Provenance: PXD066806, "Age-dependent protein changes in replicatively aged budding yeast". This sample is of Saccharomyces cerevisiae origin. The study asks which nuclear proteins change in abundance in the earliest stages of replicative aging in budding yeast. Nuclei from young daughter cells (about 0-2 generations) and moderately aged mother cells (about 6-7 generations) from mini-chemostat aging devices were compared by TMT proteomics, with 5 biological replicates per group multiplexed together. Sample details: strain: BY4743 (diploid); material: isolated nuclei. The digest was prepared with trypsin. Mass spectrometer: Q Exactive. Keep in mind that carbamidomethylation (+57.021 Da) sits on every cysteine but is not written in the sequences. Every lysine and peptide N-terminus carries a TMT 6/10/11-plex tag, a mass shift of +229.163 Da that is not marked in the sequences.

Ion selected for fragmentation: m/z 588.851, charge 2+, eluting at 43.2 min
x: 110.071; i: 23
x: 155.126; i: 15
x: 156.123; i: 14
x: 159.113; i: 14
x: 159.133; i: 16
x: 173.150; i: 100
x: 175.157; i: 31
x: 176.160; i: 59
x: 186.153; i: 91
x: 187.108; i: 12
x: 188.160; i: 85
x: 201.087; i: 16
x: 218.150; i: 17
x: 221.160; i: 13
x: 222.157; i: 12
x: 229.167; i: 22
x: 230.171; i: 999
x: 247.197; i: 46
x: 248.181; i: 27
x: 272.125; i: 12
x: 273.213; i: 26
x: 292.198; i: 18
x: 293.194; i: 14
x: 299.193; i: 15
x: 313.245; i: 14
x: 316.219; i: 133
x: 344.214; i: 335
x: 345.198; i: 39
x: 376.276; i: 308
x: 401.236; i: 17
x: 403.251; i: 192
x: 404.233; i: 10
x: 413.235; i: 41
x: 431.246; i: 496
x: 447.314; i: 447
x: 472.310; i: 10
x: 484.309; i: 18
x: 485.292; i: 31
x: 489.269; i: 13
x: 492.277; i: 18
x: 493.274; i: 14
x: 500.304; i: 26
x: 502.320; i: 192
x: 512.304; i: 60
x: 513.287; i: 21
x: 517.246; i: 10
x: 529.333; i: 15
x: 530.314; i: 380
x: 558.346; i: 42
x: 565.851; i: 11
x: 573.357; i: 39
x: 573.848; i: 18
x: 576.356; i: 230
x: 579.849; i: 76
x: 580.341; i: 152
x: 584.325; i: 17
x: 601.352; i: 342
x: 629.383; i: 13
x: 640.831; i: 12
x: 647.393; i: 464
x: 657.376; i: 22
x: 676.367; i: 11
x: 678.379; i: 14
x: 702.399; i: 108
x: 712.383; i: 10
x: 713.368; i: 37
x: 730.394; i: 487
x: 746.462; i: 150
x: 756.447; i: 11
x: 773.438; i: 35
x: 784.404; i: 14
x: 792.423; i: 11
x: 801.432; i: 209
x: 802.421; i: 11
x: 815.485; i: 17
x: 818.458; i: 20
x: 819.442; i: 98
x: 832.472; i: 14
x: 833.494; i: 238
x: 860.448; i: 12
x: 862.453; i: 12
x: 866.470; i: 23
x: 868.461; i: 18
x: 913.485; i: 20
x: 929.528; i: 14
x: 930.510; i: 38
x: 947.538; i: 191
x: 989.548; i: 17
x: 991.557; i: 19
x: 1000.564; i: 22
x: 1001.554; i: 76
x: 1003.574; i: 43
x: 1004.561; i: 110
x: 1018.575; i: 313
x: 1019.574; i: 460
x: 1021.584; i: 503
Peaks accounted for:
ion	m/z
y1 +K	376.276
y2 +A	447.314
y3 +E	576.356
y4 +A	647.393
y5 +V	746.462
y6 +S	833.494
b1 +N	344.214
b2 +S	431.246
b3 +V	530.314
b4 +A	601.352
b5 +E	730.394
b6 +A	801.432
y3-H2O	558.346
y4-H2O	629.383
y6-H2O	815.485
b2-H2O	413.235
b3-H2O	512.304
b3-NH3	513.287
b4-NH3	584.325
b5-H2O	712.383
b5-NH3	713.368
b6-NH3	784.404
a1	316.219
a2	403.251
a3	502.320
a4	573.357
a5	702.399
a6	773.438
precursor-H2O++	579.849
precursor-NH3++	580.341
internal SV-CO	159.113
internal SV	187.108
internal AE	201.087
internal AEA	272.125
tag ion	230.171
ID: NSVAEAK - 99%
Mods: only the fixed ones
Explained intensity: 68%
Backbone bonds with an ion: 6 of 6
Organism: Saccharomyces cerevisiae
Termini: one end was not made by the enzyme